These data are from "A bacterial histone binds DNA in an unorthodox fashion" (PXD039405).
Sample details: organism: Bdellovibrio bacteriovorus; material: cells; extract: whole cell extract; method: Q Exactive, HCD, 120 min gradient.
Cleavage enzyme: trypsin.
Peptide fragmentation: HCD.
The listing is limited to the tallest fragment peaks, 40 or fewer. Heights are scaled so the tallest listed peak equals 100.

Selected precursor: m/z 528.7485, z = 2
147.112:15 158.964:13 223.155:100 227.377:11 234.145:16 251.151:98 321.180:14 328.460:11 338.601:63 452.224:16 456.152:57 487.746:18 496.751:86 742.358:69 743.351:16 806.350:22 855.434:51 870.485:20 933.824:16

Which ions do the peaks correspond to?
147.11 [y1] | 223.16 [a2] | 234.15 [y2] | 251.15 [b2] | 321.18 [y3] | 452.22 [b4] | 496.75 [p-CH4SO²⁺] | 806.35 [y7] | 855.43 [y8-CH4SO]

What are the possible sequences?
#1 HLNSHM(ox)SSK (99%)

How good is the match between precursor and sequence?
Since the calculated m/z is 528.7482, the error works out to +0.6 ppm.